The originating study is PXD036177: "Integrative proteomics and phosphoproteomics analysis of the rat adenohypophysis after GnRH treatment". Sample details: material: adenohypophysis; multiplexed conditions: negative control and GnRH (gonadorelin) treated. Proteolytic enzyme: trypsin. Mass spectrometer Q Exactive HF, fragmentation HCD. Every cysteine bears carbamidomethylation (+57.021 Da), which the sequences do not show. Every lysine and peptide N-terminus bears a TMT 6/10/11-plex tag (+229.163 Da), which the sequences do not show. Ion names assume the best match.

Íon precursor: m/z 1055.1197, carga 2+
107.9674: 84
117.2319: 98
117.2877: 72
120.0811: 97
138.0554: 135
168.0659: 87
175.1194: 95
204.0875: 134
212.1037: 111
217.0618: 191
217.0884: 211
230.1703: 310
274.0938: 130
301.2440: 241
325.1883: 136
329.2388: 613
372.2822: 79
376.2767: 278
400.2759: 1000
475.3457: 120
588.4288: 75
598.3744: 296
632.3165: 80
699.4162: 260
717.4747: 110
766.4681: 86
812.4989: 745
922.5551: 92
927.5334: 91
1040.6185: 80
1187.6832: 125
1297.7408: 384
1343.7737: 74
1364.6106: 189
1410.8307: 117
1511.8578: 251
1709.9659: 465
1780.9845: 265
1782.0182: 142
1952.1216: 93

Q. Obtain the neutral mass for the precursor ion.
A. The expression (m/z − 1.00728) × 2 evaluates to 2108.225 Da.

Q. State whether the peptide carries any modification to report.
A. No.

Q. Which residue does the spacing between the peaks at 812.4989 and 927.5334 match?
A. Peak-to-peak difference 115.0345; matches aspartate (D), residue mass 115.0269.

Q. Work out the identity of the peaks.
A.
175.1194	y1 +R
699.4162	y6
812.4989	y7 +I
927.5334	y8 +D
1040.6185	y9 +I
1187.6832	y10 +F
1343.7737	y12 +GV
1511.8578	y14 +PA
1709.9659	y16 +PT
1780.9845	y17 +A
329.2388	b1 +V
400.2759	b2 +A
598.3744	b4 +PT
766.4681	b6 +PA
922.5551	b8 +GV
1297.7408	b11 +FID
1410.8307	b12 +I
301.2440	a1
372.2822	a2
325.1883	int PAGV
120.0811	immonium F
230.1703	tag ion

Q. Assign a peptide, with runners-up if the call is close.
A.
- VAPTPAGVFIDIPISNIR	firm

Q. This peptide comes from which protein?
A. Dihydrolipoyllysine-residue acetyltransferase component of pyruvate dehydrogenase complex, mitochondrial (Dlat, P08461), residues 397 to 414.